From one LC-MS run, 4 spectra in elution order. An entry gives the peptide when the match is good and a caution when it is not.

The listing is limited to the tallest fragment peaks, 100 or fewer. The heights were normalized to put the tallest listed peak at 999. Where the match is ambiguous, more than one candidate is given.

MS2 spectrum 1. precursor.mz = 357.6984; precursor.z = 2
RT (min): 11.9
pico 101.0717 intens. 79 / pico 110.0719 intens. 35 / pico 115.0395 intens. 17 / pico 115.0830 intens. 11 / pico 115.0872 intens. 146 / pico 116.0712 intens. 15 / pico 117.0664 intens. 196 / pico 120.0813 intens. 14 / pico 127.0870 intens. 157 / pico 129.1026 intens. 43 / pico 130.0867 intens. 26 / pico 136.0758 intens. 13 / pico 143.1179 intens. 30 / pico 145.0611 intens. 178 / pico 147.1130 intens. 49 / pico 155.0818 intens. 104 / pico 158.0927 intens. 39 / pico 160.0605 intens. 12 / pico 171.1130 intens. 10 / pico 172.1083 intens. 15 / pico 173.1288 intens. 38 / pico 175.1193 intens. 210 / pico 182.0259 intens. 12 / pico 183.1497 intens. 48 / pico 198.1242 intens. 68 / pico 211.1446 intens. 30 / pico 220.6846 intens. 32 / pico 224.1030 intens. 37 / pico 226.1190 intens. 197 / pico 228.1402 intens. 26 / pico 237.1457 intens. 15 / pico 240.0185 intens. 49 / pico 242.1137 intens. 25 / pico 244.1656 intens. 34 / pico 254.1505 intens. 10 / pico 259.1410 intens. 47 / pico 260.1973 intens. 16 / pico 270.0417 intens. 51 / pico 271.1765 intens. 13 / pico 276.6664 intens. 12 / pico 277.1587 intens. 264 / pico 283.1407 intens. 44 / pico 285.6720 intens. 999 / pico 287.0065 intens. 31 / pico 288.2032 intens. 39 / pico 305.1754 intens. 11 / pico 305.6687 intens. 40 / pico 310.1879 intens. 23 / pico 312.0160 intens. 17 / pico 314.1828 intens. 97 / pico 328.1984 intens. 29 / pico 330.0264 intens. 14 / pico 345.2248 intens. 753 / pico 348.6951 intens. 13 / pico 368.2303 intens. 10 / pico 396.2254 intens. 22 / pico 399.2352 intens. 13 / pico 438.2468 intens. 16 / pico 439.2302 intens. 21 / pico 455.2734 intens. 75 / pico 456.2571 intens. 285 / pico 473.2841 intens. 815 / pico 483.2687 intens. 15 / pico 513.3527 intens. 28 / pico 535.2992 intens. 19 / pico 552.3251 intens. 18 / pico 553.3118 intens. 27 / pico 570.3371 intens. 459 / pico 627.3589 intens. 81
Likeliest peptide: GAPGSAVR, probability 75%
Assigned peaks: [(101.0717, "a2"), (158.0927, "y1-17"), (175.1193, "y1"), (198.1242, "a3"), (224.1030, "internal-PGS-18"), (226.1190, "b3"), (242.1137, "internal-PGS"), (283.1407, "b4"), (328.1984, "y3-17"), (345.2248, "y3"), (348.6951, "parent-18^2+")]

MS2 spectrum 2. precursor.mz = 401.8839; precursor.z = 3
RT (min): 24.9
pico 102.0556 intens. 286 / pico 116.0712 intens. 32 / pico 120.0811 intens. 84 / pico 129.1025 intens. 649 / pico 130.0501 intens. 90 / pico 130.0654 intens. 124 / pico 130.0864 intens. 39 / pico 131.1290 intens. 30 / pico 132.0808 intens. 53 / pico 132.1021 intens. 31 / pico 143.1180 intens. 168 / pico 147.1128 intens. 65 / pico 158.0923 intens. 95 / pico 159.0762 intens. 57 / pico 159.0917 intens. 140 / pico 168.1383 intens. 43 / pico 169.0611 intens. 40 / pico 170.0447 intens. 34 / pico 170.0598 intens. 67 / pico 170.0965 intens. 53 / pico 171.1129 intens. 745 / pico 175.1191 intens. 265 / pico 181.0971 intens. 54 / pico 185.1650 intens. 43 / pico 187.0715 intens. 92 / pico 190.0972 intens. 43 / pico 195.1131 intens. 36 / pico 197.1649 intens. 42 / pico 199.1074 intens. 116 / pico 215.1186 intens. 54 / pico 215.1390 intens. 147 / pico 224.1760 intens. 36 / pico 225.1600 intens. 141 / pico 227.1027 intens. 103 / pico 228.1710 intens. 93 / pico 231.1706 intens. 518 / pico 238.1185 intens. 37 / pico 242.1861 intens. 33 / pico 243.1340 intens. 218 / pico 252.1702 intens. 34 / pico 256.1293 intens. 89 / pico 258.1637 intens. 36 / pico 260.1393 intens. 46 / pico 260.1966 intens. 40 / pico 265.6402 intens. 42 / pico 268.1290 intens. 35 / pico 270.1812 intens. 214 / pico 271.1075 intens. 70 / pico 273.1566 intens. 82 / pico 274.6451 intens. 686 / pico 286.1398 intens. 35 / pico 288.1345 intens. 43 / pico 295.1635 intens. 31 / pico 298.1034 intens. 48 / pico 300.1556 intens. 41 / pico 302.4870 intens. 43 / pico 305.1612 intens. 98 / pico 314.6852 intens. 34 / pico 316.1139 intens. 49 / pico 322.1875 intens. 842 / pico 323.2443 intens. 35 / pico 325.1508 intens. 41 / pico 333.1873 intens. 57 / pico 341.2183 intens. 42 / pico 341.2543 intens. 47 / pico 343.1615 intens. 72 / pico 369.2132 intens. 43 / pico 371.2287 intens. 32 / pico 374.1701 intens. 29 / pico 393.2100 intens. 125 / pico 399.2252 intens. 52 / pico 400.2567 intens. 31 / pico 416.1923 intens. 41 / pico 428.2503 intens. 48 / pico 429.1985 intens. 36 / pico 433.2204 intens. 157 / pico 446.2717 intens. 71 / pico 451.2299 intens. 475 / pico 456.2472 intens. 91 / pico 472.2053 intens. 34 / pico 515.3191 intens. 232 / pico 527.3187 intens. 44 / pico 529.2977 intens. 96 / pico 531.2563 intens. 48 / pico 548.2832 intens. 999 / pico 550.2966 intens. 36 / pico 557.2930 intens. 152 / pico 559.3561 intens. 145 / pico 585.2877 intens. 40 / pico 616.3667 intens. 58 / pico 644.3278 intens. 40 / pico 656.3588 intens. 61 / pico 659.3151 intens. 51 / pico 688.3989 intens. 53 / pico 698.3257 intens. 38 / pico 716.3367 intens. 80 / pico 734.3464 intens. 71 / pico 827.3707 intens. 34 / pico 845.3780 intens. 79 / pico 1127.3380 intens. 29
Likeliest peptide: VKIEGEPEFR, probability 99%
Mods: none
Mass error: +0.3 ppm
Protein match: Periostin (POSTN, Q15063)
Protein's organism: Homo sapiens
Order taken from the database: V1-K2
Assigned peaks: [(102.0556, "immonium E"), (120.0811, "immonium F"), (158.0923, "y1-17"), (175.1191, "y1"), (228.1710, "b2"), (265.6402, "y4-18^2+"), (274.6451, "y4^2+"), (298.1034, "internal-EGE-18"), (300.1556, "internal-IEG"), (305.1612, "y2-17"), (316.1139, "internal-EGE"), (322.1875, "y2"), (323.2443, "b3-18"), (341.2543, "b3"), (371.2287, "internal-KIE"), (374.1701, "internal-PEF"), (428.2503, "internal-KIEG"), (429.1985, "internal-IEGE"), (433.2204, "y3-18"), (451.2299, "y3"), (527.3187, "b5"), (531.2563, "y4-17"), (548.2832, "y4"), (656.3588, "b6"), (659.3151, "y5-18"), (716.3367, "y6-18"), (734.3464, "y6"), (845.3780, "y7-18")]

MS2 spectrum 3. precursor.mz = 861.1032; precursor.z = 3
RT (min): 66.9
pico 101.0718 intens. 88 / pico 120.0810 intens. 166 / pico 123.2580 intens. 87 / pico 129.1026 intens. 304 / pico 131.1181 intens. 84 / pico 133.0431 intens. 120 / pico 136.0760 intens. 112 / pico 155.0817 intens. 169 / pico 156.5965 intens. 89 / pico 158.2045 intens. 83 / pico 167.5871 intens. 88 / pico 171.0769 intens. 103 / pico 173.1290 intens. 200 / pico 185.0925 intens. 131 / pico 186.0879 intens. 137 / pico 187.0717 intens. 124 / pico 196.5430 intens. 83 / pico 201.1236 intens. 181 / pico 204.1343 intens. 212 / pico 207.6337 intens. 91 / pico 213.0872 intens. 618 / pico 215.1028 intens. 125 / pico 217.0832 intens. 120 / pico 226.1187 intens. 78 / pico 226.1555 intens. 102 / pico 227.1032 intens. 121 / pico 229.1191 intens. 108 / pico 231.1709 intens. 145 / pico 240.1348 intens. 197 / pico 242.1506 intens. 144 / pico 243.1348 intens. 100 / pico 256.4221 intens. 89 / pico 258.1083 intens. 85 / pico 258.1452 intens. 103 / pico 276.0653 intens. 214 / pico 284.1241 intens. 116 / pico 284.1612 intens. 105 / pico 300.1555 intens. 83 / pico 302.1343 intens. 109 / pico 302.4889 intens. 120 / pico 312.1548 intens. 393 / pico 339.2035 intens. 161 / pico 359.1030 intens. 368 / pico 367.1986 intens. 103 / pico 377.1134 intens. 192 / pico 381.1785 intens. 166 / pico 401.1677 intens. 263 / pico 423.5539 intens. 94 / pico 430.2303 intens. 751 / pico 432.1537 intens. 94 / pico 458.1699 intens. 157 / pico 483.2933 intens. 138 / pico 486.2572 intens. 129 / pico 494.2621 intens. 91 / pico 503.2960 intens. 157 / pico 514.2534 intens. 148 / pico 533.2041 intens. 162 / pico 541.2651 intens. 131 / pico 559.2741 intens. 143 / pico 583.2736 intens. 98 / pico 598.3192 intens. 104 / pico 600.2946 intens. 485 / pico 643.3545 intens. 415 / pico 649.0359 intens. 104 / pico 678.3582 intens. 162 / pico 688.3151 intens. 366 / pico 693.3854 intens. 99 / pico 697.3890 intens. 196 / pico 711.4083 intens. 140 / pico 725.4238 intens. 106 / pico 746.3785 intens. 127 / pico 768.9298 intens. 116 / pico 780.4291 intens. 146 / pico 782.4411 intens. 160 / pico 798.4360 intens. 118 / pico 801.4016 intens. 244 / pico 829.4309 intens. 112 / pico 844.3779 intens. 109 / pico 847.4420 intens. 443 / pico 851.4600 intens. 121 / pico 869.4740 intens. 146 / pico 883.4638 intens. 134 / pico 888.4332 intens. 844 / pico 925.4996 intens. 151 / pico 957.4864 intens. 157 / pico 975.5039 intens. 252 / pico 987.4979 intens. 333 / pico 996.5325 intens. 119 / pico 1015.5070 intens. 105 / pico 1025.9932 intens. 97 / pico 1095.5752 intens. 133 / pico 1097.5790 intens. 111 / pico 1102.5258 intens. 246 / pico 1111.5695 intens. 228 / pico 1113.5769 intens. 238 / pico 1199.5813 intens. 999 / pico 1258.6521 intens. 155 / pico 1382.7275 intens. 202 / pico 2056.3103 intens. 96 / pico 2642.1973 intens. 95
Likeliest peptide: ADVDISGPKIDVTAPDVSIEEPEGK, probability 99%
Mods: none
Mass error: +2.8 ppm
Protein match: Neuroblast differentiation-associated protein AHNAK (AHNAK, Q09666)
Protein's organism: Homo sapiens
Order taken from the database: A1-D2, V3-D4, S6-K9, V12-A14, P22-E23, G24-K25
Assigned peaks: [(129.1026, "y1-18"), (187.0717, "b2"), (204.1343, "y2"), (258.1452, "a3"), (284.1241, "internal-APD"), (302.1343, "internal-DVS"), (312.1548, "internal-PDV"), (401.1677, "b4"), (430.2303, "y4"), (486.2572, "a5"), (494.2621, "y9^2+"), (514.2534, "b5"), (541.2651, "y5-18"), (559.2741, "y5"), (583.2736, "b6-18"), (600.2946, "y11^2+"), (688.3151, "y6"), (801.4016, "y7"), (847.4420, "b17^2+"), (883.4638, "b9"), (888.4332, "y8"), (987.4979, "y9"), (996.5325, "b10"), (1102.5258, "y10"), (1111.5695, "b11"), (1199.5813, "y11"), (1382.7275, "b14")]

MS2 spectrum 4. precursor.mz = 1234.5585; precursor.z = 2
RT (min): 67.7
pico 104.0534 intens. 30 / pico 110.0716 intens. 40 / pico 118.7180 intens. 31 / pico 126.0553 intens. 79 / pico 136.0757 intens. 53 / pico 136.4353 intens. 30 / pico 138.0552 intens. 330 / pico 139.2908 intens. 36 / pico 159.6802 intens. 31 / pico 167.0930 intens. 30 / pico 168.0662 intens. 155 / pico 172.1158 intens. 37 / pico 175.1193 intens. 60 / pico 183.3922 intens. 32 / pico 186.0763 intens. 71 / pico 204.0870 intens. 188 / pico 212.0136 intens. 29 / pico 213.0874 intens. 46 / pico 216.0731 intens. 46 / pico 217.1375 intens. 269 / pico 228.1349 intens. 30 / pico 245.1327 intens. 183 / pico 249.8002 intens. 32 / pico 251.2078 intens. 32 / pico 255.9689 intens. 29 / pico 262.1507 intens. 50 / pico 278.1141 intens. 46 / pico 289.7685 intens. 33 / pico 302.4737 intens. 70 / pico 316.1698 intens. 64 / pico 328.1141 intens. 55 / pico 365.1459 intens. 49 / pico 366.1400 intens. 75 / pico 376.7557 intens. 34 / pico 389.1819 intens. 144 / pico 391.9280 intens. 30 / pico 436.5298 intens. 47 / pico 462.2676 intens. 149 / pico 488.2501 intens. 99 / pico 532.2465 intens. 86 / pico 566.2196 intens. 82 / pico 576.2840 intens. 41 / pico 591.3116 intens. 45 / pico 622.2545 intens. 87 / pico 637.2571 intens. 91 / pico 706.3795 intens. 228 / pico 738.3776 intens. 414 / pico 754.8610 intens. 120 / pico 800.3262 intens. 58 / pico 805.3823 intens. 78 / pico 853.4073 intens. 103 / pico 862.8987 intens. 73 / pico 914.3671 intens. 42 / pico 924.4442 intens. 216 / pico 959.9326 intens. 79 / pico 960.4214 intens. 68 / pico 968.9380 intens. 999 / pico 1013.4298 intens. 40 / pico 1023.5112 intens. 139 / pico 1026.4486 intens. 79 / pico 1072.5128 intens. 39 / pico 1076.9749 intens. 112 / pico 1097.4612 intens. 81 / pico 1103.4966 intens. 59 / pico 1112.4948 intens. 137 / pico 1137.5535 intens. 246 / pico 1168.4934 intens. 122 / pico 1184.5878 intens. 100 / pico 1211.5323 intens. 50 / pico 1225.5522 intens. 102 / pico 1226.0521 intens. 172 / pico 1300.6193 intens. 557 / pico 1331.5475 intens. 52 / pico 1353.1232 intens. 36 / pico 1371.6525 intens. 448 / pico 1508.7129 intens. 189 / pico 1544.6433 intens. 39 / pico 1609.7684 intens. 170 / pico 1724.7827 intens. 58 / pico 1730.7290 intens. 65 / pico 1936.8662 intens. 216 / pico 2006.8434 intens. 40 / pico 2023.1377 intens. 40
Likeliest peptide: MIATDPDDTHAYNVADFESLSR, probability 99%
Mods: none
Mass error: +2.5 ppm
Protein match: Collagen alpha-1(XII) chain (COL12A1, Q99715)
Protein's organism: Homo sapiens
Order taken from the database: M1-I2, P6-D7, S19-L20
Assigned peaks: [(104.0534, "immonium M"), (110.0716, "immonium H"), (136.0757, "immonium Y"), (175.1193, "y1"), (213.0874, "internal-DP"), (217.1375, "a2"), (245.1327, "b2"), (262.1507, "y2"), (278.1141, "internal-YN"), (316.1698, "b3"), (328.1141, "internal-DPD"), (462.2676, "y4"), (532.2465, "b5"), (566.2196, "internal-PDDTH"), (591.3116, "y5"), (637.2571, "internal-PDDTHA"), (738.3776, "y6"), (754.8610, "y13^2+"), (805.3823, "y14^2+"), (853.4073, "y7"), (862.8987, "y15^2+"), (924.4442, "y8"), (959.9326, "y17-18^2+"), (960.4214, "y17-17^2+"), (968.9380, "y17^2+"), (1023.5112, "y9"), (1026.4486, "y18^2+"), (1076.9749, "y19^2+"), (1097.4612, "b10"), (1103.4966, "y20-18^2+"), (1112.4948, "y20^2+"), (1137.5535, "y10"), (1168.4934, "b11"), (1225.5522, "parent-18^2+"), (1226.0521, "parent-17^2+"), (1300.6193, "y11"), (1331.5475, "b12"), (1371.6525, "y12"), (1508.7129, "y13"), (1609.7684, "y14"), (1724.7827, "y15"), (1730.7290, "b16"), (1936.8662, "y17"), (2006.8434, "b18")]

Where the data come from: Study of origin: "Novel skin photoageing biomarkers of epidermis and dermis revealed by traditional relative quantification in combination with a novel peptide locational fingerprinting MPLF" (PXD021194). Species of origin: Homo sapiens. Protease used: trypsin. Mass spectrometer: Q Exactive.